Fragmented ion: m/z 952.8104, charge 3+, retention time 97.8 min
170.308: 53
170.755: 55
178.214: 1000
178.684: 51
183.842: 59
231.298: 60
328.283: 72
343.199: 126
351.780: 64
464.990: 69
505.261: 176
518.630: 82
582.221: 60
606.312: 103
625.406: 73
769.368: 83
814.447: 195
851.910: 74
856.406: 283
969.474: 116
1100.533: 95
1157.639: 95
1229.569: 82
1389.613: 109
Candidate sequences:
1) AGLTPK[+114.0429]FIDVPTLC[+57.0215]EMLSYTPSSSK - high
Modifications: a diglycine remnant of ubiquitin on K6 and carbamidomethylation on C14
Elemental formula: C126H202N30O41S2
Error: +0.3 ppm
Bonds covered: 9 of 24
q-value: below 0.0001
Protein match: Mannose-6-phosphate isomerase (MPI, P34949)
Location: 296-320
Order not fixed by the main ion series: A1-T4, P5-L13, P21-K25
Ions assigned: b4 at 343.20; y5 at 505.26; y6 at 606.31; y7 at 769.37; int. PK[+114.0429]FIDV at 814.45; y8 at 856.41; y9 at 969.47; y10 at 1100.53; y11 at 1229.57; y12 at 1389.61

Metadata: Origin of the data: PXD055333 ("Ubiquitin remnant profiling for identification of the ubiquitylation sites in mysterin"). Source organism: Homo sapiens. Recorded for this sample: strain: HEK293T; material: cells; genotype: mysterin RING finger and ATPase mutant (H4014N/K2426A/K2775A) overexpression; extract: K-ε-GG ubiquitin remnant peptide enrichment. Proteolytic enzyme: trypsin. Precursors were fragmented using HCD; instrument: Orbitrap Fusion Lumos.